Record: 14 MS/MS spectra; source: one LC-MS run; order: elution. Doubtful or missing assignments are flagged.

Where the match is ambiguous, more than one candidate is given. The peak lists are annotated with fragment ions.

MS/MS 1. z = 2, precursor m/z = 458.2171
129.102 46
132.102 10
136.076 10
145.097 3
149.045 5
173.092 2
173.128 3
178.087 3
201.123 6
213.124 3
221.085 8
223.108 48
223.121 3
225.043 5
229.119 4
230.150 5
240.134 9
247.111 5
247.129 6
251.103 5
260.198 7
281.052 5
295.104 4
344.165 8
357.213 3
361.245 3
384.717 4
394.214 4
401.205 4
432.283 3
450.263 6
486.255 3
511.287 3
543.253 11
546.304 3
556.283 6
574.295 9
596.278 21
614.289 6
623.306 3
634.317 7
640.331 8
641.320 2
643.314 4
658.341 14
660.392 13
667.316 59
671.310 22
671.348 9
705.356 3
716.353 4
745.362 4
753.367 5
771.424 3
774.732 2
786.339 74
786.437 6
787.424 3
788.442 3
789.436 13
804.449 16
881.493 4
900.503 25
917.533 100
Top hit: unknown

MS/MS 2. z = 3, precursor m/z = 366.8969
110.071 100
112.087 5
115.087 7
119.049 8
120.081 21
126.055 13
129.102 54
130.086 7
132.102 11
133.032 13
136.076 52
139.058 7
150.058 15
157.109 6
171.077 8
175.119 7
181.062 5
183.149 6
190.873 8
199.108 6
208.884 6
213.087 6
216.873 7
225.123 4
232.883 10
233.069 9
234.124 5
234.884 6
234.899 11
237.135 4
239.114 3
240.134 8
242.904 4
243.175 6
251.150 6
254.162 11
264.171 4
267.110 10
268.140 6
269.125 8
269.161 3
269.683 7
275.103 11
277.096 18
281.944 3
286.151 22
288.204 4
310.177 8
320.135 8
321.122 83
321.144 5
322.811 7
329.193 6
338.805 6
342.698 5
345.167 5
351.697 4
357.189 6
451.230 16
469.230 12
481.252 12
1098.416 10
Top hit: unknown

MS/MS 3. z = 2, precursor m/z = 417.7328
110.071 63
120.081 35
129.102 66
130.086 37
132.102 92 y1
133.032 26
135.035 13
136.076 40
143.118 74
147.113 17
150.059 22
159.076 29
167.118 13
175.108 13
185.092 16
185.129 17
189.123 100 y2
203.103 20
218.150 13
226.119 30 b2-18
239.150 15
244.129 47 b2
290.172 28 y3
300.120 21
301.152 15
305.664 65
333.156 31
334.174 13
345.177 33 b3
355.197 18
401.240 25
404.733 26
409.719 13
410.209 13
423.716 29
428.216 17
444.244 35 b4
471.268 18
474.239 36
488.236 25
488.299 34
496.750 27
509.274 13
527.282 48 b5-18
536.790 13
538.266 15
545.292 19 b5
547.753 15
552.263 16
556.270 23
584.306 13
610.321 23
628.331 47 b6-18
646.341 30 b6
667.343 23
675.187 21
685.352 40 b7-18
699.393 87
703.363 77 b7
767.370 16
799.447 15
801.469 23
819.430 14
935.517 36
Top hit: KDTVTTGL - 95%

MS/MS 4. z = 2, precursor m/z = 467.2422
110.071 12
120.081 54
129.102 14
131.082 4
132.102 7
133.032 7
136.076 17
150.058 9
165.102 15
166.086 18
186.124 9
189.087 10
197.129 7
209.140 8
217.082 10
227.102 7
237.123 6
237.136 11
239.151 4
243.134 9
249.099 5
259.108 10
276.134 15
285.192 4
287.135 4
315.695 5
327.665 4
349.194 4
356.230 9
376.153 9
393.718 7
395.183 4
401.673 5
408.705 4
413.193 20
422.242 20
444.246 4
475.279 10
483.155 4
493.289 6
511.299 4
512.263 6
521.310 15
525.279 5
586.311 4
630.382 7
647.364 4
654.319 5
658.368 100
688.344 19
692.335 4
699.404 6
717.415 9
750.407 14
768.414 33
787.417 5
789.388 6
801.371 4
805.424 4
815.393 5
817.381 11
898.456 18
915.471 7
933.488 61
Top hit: no peptide assigned
Seems to contain ions of: FQHVGKAF, charge 2, m/z 467.25; its peaks: 166.09: y1; 237.12: y2; 276.13: b2; 413.19: b3; 422.24: y4; 512.26: b4; 521.31: y5; 658.37: y6; 768.41: b7

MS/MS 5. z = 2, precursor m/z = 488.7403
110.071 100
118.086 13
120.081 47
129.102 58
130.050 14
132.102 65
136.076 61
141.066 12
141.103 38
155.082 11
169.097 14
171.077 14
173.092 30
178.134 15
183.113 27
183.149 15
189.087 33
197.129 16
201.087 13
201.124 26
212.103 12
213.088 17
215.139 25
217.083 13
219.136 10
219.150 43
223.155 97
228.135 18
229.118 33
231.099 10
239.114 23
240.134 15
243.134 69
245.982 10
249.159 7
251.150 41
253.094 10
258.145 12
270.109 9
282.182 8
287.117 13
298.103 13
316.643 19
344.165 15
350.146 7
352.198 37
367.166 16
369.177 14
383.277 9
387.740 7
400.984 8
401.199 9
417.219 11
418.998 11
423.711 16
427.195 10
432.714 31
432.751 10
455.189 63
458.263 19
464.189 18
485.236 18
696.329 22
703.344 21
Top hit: none found

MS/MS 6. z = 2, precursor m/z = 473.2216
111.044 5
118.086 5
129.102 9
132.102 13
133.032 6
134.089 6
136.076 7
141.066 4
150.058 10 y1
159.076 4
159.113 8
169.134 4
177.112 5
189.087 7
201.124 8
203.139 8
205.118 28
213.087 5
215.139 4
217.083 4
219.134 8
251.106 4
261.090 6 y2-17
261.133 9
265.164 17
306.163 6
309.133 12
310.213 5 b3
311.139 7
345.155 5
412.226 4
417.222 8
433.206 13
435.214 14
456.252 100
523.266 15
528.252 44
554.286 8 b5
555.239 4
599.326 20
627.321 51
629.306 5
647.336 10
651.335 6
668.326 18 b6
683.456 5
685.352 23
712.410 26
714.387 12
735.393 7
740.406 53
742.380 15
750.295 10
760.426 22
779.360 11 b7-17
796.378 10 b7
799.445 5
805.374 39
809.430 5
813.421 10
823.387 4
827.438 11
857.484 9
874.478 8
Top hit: IPVEDNQM - 50%

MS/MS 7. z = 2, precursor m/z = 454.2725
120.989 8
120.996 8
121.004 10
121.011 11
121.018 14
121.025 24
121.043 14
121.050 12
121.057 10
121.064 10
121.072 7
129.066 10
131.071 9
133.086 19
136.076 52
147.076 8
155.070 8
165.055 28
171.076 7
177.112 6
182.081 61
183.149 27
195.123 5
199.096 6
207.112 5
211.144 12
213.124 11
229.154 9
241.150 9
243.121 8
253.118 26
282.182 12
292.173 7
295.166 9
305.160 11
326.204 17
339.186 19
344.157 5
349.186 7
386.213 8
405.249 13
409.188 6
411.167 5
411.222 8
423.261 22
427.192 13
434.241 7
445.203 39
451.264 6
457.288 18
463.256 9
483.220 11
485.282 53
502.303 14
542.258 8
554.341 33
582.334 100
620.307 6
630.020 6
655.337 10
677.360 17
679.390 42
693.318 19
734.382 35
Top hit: not identified

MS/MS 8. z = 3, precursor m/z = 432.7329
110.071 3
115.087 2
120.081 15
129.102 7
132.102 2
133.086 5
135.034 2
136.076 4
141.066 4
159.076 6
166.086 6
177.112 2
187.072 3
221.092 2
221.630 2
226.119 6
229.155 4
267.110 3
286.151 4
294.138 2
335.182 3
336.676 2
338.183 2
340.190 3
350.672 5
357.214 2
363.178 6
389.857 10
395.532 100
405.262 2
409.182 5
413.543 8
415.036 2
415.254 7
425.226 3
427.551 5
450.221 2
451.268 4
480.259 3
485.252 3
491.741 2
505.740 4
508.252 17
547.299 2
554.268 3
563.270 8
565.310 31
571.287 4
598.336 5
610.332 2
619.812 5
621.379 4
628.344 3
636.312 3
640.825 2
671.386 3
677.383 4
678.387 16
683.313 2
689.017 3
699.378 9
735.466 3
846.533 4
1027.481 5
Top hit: not identified

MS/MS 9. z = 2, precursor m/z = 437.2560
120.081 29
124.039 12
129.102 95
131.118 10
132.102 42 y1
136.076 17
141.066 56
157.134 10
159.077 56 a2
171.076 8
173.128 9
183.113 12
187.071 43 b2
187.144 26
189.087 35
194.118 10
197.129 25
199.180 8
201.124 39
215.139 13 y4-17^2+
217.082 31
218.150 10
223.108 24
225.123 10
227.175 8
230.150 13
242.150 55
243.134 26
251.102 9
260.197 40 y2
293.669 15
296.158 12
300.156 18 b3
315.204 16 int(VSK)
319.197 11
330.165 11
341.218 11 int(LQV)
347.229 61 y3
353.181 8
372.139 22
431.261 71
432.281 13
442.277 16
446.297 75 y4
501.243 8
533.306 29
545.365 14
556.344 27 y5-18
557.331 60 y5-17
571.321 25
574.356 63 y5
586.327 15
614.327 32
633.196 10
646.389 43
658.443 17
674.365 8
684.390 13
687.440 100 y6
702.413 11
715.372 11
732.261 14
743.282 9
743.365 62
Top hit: GELQVSKL - 98%

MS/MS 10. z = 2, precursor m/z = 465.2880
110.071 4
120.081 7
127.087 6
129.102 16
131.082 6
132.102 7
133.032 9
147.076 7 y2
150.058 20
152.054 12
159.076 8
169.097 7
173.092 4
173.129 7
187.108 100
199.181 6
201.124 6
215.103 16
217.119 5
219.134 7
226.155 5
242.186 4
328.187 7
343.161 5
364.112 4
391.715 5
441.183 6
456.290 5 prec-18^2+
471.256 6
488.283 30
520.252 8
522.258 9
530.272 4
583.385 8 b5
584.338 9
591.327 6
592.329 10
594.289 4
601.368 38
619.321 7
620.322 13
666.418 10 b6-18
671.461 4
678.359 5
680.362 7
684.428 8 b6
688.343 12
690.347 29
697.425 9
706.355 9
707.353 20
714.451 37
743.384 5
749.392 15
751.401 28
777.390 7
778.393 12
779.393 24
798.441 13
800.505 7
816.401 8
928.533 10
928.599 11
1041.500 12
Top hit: KEILVTVGA - 65%

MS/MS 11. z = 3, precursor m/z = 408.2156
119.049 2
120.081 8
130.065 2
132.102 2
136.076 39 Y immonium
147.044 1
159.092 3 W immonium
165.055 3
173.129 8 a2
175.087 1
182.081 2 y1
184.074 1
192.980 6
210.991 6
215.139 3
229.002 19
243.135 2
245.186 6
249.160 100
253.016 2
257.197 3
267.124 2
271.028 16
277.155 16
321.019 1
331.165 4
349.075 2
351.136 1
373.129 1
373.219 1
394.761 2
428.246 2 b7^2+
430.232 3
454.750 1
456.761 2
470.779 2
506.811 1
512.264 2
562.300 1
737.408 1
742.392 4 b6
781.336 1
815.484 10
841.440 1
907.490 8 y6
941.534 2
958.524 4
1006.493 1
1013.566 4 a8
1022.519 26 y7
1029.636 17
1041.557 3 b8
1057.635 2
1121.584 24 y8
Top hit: TVDRNRLWY - 95%

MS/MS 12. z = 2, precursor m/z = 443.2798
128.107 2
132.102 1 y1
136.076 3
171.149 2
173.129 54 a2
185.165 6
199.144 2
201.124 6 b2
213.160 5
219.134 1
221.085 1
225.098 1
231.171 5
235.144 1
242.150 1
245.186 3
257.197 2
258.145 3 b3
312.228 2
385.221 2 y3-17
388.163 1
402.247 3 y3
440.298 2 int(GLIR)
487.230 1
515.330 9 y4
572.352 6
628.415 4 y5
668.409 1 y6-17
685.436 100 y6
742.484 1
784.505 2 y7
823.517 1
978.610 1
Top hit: TVGLIRNL - 98%

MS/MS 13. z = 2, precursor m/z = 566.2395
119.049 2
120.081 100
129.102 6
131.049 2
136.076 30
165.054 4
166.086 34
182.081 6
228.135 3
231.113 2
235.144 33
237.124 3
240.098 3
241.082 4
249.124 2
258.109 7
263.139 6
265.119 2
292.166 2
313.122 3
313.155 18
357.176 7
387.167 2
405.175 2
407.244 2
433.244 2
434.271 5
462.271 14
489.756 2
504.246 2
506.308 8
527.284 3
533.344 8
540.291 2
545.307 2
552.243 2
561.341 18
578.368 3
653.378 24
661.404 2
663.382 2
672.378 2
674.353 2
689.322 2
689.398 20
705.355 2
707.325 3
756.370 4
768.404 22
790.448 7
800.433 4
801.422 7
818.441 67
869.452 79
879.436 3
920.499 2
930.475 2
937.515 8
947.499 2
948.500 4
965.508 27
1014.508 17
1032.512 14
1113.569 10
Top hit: no reliable match
Seems to contain ions of: KYGIVQEFF, charge 2, m/z 565.80; its peaks: 166.09: y1; 292.17: b2; 313.16: y2; 462.27: b4; 561.34: b5; 689.40: b6; 818.44: b7; 965.51: b8

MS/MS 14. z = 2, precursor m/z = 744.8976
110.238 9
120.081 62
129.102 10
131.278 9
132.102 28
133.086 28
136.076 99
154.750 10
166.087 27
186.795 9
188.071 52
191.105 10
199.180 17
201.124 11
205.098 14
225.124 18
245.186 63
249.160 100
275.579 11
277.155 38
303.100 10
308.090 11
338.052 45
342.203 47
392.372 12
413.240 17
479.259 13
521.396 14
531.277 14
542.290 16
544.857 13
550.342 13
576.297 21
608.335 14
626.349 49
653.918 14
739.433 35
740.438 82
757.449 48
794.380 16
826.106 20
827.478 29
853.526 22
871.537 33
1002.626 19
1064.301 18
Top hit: unknown

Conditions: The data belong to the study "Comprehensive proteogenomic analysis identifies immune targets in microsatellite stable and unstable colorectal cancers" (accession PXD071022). Sample origin: Homo sapiens. Sample conditions: material: primary tumor tissue (large intestine); clinical group: colorectal adenocarcinoma; extract: HLA class I peptides (W6/32 immunoprecipitation). No protease digestion was performed before the peptides were measured. Measurements were performed with Orbitrap Ascend as the instrument.